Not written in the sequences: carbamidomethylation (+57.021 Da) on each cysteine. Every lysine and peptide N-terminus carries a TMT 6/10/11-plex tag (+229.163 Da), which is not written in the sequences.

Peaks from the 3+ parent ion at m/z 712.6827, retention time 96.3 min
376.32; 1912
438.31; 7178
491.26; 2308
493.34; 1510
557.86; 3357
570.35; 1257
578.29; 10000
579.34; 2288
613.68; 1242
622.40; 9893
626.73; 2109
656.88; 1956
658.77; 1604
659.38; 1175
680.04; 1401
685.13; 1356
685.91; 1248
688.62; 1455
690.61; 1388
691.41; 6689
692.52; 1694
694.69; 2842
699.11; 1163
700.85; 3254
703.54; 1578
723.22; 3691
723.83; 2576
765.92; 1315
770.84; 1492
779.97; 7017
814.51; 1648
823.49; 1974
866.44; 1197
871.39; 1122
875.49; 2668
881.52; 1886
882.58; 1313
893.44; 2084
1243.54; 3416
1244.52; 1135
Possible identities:
- M[Oxidation]HEDINEEW[Oxidation]ISDK | 85%
Formula: C86[13C]8H144N20[15N]2O32S
Theoretical neutral mass: 2135.0247 Da
Bonds covered: 8 of 12
Source protein: NADH-ubiquinone oxidoreductase 75 kDa subunit, mitochondrial (Ndufs1, Q91VD9)
Location: 277-289
Species: Mus musculus
Observed mass: 2135.026 Da
Residues the ladder does not order: M1-I5
Assigned peaks: 376.32 is y1; 491.26 is y2; 493.34 is b6(2+); 557.86 is b7(2+); 578.29 is y3; 579.34 is y3 iso1; 622.40 is b8(2+); 691.41 is y4; 692.52 is y4 iso1; 723.22 is b9(2+); 770.84 is b10-H2O(2+); 779.97 is b10(2+); 814.51 is b11-H2O(2+); 823.49 is b11(2+); 871.39 is b5; 875.49 is y5-H2O; 893.44 is y5; 1243.54 is b8; 1244.52 is b8 iso1

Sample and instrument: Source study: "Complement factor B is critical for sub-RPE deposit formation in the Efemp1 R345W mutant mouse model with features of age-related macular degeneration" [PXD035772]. The sample comes from Mus musculus. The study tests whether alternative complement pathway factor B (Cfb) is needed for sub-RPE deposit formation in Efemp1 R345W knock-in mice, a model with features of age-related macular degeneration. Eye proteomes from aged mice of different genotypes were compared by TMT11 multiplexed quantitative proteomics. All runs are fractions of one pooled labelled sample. Proteolysis was carried out with trypsin. The measurements used Orbitrap Fusion Lumos as the mass spectrometer and CID for fragmentation. Expect fragment mass errors of up to 0.5 m/z.